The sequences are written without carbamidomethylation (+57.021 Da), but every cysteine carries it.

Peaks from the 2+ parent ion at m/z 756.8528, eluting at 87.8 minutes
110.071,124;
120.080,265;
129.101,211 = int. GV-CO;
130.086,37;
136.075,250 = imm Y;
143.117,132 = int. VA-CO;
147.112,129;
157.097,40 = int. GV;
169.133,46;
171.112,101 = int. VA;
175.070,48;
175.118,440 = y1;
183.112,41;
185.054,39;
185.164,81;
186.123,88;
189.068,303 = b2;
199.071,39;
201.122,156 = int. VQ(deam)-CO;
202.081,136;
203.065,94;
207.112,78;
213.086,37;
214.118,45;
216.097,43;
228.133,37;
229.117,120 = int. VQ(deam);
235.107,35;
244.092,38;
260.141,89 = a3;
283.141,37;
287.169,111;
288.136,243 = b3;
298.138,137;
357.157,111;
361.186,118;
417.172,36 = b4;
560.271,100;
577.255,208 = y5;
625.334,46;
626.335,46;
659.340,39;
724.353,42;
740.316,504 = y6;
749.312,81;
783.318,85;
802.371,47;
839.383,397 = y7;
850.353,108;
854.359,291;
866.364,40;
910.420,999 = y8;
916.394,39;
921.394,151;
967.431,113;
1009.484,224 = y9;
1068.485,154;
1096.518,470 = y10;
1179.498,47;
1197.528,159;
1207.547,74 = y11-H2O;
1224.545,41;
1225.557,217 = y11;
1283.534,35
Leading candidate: MGVQ(deam)SVAVYSEADR - confident, 99%
Calculated mass: 1511.6926 Da | Precursor error: -1.0 ppm | Share of listed intensity explained: 59% | Cleavages seen: 9 of 13 | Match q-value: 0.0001 | Organism: Mus musculus

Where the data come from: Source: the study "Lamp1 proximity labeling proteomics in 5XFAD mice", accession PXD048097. Organism(s): Mus musculus. Experimental condition: treatment: proximity labeling with Lamp1 bait. The peptides result from digestion with trypsin. Run on Q Exactive, fragmented with HCD.